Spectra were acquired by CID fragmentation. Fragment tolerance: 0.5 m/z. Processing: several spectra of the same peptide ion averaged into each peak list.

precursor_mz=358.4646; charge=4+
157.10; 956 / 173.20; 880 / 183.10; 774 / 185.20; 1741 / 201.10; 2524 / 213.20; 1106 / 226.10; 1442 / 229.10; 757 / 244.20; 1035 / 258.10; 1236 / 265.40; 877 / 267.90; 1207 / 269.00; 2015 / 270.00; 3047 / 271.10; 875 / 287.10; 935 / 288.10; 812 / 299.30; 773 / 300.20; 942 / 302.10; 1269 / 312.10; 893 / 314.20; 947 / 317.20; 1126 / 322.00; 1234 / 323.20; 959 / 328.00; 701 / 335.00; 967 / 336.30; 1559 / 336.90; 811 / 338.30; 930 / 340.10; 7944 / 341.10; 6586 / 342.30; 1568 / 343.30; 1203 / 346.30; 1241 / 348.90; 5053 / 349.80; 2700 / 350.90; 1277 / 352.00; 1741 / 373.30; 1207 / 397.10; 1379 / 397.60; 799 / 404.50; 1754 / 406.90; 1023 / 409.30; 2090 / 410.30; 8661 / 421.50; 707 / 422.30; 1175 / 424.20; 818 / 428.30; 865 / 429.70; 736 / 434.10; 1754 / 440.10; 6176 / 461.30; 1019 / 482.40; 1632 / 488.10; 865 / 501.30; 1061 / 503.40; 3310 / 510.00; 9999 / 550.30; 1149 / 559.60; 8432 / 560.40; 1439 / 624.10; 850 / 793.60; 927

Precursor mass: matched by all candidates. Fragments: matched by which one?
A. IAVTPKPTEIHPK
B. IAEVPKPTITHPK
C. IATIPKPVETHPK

Option B. b and y ions matched in the spectrum: 9 for A, 15 for B and 9 for C.

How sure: confident, 99%
Identified fragments:
510.00,y9^2
559.60,y10^2
440.10,y12^3
348.90,y6^2
185.20,b2
482.40,y4
244.20,y2
461.30,y8^2
157.10,a2
314.20,b3
793.60,y7
624.10,y11^2
397.60,y7^2